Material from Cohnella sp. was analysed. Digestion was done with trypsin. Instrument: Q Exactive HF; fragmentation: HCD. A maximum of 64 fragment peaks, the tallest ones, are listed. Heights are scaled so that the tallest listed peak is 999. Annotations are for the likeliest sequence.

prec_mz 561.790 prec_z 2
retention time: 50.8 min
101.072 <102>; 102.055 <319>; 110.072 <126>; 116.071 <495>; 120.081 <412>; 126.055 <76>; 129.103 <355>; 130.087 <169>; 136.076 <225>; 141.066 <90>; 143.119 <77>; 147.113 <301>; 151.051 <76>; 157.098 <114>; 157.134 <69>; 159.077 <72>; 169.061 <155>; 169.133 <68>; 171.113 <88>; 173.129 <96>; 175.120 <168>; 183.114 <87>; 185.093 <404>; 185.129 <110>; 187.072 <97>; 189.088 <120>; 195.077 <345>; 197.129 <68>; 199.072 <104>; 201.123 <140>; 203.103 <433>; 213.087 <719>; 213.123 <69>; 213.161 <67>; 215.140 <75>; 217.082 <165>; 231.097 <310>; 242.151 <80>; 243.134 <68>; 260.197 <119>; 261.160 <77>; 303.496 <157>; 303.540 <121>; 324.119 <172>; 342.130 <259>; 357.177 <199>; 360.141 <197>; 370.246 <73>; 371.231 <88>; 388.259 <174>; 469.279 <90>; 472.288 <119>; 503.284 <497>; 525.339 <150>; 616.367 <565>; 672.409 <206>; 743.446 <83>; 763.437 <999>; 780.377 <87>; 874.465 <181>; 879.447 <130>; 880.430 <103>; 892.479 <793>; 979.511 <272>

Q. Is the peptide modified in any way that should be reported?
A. Modified: yes (acetylation on the N-terminus).

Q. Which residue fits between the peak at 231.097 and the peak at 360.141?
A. Taking the difference yields 129.044, in agreement with glutamate (E), residue mass 129.043.

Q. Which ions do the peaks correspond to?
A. y6 (763.44), y7 (892.48), b2-H2O (213.09), y5 (616.37), y4 (503.28), a1 (116.07), a2 (203.10), immonium F (120.08), y1-H2O (129.10), immonium E (102.06), b2 (231.10), y1 (147.11), y8 (979.51), b3-H2O (342.13), int(IDQ) (357.18), b3 (360.14), y7-H2O (874.47), y3 (388.26), y1-NH3 (130.09), int(SE) (217.08), int(SE-CO) (189.09), y2 (260.20), int(SE-H2O) (199.07), immonium Q (101.07), y3-NH3 (371.23), int(QL) (242.15), int(FI) (261.16), y3-H2O (370.25)

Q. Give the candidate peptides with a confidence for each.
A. (+42.01)-TSEFIDQLK
Match confidence: 85%
Could also be: another sequence or form (prob. 15%)